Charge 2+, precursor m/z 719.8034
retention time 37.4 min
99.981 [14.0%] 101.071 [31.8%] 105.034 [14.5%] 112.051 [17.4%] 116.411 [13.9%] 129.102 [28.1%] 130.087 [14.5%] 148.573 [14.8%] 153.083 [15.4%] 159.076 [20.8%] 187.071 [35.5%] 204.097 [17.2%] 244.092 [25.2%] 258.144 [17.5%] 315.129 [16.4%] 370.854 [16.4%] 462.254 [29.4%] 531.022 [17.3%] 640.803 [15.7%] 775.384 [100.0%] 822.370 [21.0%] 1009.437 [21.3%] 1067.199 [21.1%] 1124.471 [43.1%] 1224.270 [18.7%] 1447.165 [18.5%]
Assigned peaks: {"101.071": "imm. Q", "129.102": "y1-H2O+", "130.087": "y1-NH3+", "159.076": "a2+", "187.071": "b2+", "244.092": "int QD", "258.144": "y2-H2O+", "315.129": "b3+", "462.254": "y4+", "775.384": "y7+", "1009.437": "y9+", "1124.471": "y10+"}
Peptide call: DAQDSM[+15.9949]PSESVEK
Match confidence: probable, 90%
Next best: n/a
Modified residues: oxidation on M6 | Precursor error: -0.5 ppm | Bond coverage: 5 of 12 | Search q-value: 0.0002

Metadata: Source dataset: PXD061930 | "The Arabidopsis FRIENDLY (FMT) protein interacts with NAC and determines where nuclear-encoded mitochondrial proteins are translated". The specimen is from Arabidopsis thaliana. Enzyme used for proteolysis: trypsin. Which instrument? Q Exactive Plus.